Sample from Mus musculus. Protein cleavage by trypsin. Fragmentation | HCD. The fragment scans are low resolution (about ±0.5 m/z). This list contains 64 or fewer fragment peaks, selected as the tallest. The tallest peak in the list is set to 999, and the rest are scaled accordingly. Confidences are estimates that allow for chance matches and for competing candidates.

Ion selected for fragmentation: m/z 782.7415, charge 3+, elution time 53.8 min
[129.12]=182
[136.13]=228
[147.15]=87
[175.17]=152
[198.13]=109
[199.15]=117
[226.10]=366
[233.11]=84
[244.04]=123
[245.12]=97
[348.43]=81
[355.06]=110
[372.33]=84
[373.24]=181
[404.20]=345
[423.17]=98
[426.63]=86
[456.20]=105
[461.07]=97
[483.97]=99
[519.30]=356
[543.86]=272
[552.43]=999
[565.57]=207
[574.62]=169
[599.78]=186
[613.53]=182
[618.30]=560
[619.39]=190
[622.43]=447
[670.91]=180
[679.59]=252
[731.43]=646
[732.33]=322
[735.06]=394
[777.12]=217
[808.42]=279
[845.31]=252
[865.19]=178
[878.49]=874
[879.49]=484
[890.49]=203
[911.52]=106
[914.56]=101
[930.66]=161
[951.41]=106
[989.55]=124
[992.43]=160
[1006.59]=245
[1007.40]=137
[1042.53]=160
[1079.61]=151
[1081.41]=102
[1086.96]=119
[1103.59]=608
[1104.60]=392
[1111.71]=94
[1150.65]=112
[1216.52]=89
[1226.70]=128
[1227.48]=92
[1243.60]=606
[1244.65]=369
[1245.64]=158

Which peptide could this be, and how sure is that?
WKRPTELMSNPQFIVDGATR
Est. probability: 98%
Lower-ranked matches: n/a

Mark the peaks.
175.17 y1 | 404.20 y4 | 519.30 y5 | 618.30 y6 | 731.43 y7 | 878.49 y8 | 1006.59 y9 | 1103.59 y10 | 552.43 y10^2 | 911.52 b7 | 456.20 b7^2 | 1042.53 b8 | 565.57 b9^2 | 1243.60 b10 | 622.43 b10^2 | 670.91 b11^2 | 735.06 b12^2 | 808.42 b13^2 | 865.19 b14^2 | 914.56 b15^2 | 989.55 y9-NH3 | 613.53 b10-H2O^2 | 619.39 y6 M+1 | 732.33 y7 M+1 | 879.49 y8 M+1 | 1007.40 y9 M+1 | 1104.60 y10 M+1 | 1244.65 b10 M+1

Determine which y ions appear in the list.
y1, y4, y5, y6, y7, y8, y9 and y10.

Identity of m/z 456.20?
m/z 456.20 = b7^2; the first 7 residues (WKRPTEL), charge 2+.

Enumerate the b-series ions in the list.
b7, b8, b9, b10, b11, b12, b13, b14 and b15.